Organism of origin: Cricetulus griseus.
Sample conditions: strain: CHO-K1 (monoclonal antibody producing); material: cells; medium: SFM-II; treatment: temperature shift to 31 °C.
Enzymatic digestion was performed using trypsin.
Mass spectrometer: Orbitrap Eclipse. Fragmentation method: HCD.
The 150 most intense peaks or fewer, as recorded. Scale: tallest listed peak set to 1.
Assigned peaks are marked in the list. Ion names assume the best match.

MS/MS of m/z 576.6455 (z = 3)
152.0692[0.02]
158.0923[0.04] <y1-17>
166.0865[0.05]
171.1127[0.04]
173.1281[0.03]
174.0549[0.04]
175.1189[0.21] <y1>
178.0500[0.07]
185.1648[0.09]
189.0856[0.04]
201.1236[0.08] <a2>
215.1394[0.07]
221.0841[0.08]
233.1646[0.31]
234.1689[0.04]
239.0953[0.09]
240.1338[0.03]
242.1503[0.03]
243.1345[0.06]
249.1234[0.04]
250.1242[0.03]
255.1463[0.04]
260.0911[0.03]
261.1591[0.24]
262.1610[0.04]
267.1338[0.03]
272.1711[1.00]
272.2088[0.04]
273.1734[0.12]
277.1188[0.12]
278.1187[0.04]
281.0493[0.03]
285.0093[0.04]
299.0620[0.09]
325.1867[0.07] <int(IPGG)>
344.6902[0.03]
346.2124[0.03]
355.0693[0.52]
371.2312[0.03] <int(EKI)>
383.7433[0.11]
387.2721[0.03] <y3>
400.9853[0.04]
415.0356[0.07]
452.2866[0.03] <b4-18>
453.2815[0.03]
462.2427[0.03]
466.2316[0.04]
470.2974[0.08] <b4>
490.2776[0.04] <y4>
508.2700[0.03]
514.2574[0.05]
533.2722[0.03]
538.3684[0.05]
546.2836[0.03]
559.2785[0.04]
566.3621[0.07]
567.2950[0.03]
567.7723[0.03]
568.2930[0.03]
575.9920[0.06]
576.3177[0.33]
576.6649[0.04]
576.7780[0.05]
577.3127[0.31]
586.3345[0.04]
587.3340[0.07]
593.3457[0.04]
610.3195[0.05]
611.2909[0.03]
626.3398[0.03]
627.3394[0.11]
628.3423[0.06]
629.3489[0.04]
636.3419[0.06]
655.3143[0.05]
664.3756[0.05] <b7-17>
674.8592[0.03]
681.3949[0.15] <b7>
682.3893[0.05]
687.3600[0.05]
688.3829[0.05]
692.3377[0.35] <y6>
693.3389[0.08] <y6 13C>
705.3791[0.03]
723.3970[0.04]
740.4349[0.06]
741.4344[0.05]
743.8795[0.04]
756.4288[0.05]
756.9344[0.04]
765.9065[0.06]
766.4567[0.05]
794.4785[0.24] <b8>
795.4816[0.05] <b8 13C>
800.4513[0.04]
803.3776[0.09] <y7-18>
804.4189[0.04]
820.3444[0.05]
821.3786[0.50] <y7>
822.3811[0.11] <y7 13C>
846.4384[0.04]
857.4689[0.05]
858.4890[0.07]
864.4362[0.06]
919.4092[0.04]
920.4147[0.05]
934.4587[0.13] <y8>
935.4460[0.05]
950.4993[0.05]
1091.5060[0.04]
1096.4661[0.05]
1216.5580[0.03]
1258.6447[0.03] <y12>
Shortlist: {"VEKIPGGIIEDSCVLR": 0.99}
Chemical formula: C75H130N20O24S
Calculated monoisotopic mass: 1726.9288 Da
Precursor error: -8.1 ppm
Intensity explained: 25%
Cleavages seen: 8 of 15
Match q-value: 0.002
Observed mass: 1726.915 Da
Order taken from the database: V1-I4, P5-G7, D11-S12, V14-L15